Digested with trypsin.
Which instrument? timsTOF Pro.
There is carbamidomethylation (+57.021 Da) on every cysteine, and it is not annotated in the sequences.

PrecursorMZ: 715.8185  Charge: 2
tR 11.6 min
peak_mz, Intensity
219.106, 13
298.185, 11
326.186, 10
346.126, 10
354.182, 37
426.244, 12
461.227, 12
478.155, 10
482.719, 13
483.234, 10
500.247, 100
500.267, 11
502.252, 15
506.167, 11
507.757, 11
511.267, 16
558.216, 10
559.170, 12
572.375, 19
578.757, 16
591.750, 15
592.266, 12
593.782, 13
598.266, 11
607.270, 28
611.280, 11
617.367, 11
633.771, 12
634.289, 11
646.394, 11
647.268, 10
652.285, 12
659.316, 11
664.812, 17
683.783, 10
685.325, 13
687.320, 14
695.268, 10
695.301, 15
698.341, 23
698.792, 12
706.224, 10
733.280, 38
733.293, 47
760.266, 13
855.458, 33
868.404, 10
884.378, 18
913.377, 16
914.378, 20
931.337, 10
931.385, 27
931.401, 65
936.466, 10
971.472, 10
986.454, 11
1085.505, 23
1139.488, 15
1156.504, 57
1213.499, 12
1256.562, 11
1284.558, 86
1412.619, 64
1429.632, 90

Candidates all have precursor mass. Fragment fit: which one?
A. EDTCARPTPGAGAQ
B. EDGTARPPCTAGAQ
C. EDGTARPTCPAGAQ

The answer is A, EDTCARPTPGAGAQ. b and y ions that find a matching peak: 11 for A, 5 for B and 5 for C.

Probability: 99%
Peak annotations: 500.25 (y6+), 698.34 (y8+ +PT), 1085.51 (y11+ +CAR), 593.78 (y12++ +T), 346.13 (b3+ +EDT), 733.29 (b6+ +CAR), 931.40 (b8+ +PT), 1156.50 (b11+ +PGA), 578.76 (b11++), 607.27 (b12++ +G), 1284.56 (b13+ +A), 913.38 (b8-H2O+), 914.38 (b8-NH3+), 1139.49 (b11-NH3+), 598.27 (b12-H2O++), 633.77 (b13-H2O++), 1256.56 (a13+), 426.24 (internal ARPT)